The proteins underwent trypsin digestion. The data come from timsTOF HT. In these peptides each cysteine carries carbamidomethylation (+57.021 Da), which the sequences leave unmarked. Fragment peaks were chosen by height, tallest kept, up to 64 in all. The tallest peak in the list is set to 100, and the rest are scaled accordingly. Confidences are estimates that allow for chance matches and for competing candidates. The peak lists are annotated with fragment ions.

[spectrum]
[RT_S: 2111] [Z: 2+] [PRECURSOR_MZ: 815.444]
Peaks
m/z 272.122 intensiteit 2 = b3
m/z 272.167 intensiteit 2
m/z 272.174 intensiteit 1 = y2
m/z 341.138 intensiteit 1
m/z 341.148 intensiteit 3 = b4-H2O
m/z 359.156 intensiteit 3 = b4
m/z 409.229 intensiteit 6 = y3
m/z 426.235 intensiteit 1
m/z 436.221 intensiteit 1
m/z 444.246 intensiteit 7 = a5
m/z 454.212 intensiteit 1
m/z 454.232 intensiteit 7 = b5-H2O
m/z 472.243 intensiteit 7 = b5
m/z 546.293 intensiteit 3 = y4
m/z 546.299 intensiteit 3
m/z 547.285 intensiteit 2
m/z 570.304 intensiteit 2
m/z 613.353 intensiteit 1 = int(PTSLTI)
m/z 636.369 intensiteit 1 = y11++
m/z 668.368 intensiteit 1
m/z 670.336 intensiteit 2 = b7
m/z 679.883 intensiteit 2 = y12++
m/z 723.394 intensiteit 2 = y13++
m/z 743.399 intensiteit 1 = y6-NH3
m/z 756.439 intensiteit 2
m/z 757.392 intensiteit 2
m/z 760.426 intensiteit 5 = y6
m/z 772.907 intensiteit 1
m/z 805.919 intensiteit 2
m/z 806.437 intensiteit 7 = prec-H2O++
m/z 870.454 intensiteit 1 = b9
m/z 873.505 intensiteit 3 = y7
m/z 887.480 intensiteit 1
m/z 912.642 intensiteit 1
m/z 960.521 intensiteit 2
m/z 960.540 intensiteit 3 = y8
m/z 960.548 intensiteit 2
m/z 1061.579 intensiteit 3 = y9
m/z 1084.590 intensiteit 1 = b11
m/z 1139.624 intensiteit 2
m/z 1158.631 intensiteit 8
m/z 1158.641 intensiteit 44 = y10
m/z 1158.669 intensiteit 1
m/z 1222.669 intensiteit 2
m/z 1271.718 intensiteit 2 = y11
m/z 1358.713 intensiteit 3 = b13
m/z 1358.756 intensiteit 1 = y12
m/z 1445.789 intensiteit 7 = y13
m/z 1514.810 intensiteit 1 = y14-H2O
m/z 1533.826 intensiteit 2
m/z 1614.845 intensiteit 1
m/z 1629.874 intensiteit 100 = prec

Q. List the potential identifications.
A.
* PSSSLPTSLTIHHPR [0.99]

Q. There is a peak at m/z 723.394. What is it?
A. For m/z 723.394, the assignment is y13++: the last 13 residues (SSLPTSLTIHHPR), charge 2+.

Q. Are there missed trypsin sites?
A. No missed sites.

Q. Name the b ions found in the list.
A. b3, b4, b5, b7, b9, b11 and b13.

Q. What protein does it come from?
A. Desmoglein-1 (DSG1, Q02413, Homo sapiens), residues 901 to 915.